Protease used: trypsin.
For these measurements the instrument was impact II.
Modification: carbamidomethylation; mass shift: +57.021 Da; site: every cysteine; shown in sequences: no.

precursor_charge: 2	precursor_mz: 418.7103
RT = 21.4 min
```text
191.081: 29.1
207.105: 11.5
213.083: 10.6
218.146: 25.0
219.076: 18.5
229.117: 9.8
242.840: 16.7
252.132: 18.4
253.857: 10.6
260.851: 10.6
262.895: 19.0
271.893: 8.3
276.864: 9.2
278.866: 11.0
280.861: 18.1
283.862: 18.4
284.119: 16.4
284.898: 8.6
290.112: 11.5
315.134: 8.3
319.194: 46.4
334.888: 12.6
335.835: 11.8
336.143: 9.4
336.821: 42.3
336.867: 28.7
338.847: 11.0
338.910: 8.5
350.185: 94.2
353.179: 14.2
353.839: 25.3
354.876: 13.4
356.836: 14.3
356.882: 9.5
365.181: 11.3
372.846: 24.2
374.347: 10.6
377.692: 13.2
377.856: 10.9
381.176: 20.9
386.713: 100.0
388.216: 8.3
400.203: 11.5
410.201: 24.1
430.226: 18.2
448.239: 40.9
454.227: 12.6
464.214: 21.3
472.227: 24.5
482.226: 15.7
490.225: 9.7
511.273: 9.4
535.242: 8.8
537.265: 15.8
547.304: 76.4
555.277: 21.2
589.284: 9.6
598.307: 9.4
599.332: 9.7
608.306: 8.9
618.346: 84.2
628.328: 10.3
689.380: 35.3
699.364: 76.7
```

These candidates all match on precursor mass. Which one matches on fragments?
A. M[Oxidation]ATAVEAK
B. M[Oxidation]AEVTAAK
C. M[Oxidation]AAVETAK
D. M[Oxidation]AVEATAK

C

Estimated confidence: 99%
Peak assignments:
| m/z | ion |
|---|---|
| 386.713 | parent-CH4SO++ |
| 618.346 | y_6 |
| 547.304 | y_5 |
| 319.194 | y_3 |
| 448.239 | y_4 |
| 689.380 | y_7 |
| 191.081 | a_2 |
| 218.146 | y_2 |
| 410.201 | parent-NH3++ |
| 219.076 | b_2 |
| 430.226 | y_4-H2O |
| 454.227 | b_5-CH4SO |
| 290.112 | b_3 |